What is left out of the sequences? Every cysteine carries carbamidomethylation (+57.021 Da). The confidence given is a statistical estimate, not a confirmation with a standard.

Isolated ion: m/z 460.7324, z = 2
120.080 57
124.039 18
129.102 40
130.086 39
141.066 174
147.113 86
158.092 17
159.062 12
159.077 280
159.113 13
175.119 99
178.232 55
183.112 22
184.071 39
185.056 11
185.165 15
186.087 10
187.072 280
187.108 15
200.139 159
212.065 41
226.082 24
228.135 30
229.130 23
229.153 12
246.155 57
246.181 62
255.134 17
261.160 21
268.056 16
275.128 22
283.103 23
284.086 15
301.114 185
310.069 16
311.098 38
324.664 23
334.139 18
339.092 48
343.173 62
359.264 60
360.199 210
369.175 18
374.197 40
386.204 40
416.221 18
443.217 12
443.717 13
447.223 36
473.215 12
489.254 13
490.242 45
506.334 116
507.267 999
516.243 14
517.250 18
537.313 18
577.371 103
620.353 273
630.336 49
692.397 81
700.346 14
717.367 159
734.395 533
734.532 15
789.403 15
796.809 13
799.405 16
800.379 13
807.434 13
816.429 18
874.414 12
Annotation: y1 (175.12), y2 (246.16), y3 (360.20), y4 (507.27), y5 (620.35), y6 (734.40), b2 (187.07), b3 (301.11), y1-NH3 (158.09), y2-NH3 (229.13), y3-NH3 (343.17), y4-H2O (489.25), y4-NH3 (490.24), y6-NH3 (717.37), b3-H2O (283.10), b3-NH3 (284.09), a2 (159.08), int NA (186.09), int NI-CO (200.14), int NI (228.14), int IF (261.16), immonium F (120.08)
Proposed peptide: GENIFNAR (confidence 99%)
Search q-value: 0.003 | Observed mass: 919.450 Da

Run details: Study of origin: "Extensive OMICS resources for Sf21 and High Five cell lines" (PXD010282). The study's record names Spodoptera frugiperda and Trichoplusia ni. Sample details: strain: High Five; material: cells; extract: tryptic peptides, high pH reversed-phase prefractionated; method: MaxQuant Andromeda peak list, HCD FTMS. enzyme=trypsin. Fragment m/z values are singly charged equivalents where a charge could be assigned, and as recorded otherwise.